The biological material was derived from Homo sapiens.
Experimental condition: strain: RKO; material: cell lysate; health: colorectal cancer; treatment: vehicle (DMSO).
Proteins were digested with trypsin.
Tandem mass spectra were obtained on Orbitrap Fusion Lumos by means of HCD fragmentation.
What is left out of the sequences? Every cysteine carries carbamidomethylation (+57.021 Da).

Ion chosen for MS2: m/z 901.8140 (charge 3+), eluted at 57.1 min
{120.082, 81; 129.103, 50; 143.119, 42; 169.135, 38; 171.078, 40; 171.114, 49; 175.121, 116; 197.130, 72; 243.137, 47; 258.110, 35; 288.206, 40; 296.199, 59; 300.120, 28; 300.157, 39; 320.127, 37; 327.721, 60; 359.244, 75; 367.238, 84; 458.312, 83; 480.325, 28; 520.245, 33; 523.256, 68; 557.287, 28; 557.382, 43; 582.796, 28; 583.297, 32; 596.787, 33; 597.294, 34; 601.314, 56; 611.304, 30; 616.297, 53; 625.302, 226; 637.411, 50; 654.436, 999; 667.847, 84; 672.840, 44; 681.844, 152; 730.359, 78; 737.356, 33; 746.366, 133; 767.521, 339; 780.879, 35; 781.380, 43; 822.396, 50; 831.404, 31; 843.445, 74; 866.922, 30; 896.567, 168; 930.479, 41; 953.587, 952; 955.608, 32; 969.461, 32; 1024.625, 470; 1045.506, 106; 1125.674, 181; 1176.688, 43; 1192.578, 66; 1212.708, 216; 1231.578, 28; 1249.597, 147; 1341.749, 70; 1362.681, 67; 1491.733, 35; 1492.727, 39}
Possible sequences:
* KTFSHELSDFGLESTAGEIPVVAIR - 99%
Formula: C121H191N31O39
Calculated monoisotopic mass: 2702.3915 Da
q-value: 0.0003
Stretches of unproven order: K1-H5
Peak identities: 654.436 y6 | 953.587 y9 | 1024.625 y10 | 767.521 y7 | 625.302 b11^2 | 1212.708 y12 | 1125.674 y11 | 896.567 y8 | 681.844 b12^2 | 1249.597 b11 | 746.366 b13^2 | 175.121 y1 | 1045.506 b9 | 367.238 int. PVVA | 458.312 y4 | 120.082 F immonium | 730.359 b6 | 359.244 y3 | 843.445 b7 | 197.130 int. PV | 1341.749 y13 | 523.256 b9^2 | 1362.681 b12 | 1192.578 b10 | 327.721 y6^2 | 296.199 int. PVV | 601.314 b5 | 616.297 b11-18^2 | 637.411 y6-17 | 171.114 int. GL | 243.137 int. EL | 672.840 b12-18^2 | 557.382 y5 | 781.380 b14-18^2 M+1 | 143.119 int. GL-28 | 930.479 b8 | 288.206 y2 | 1492.727 b13 M+1 | 300.157 int. GLE | 169.135 int. PV-28 | 320.127 int. DFG | 780.879 b14-18^2 | 258.110 int. AGE | 1491.733 b13 | 737.356 b13-18^2 | 596.787 b10^2 | 831.404 b15-18^2 | 866.922 b16-18^2 | 480.325 int. PVVAI | 1231.578 b11-18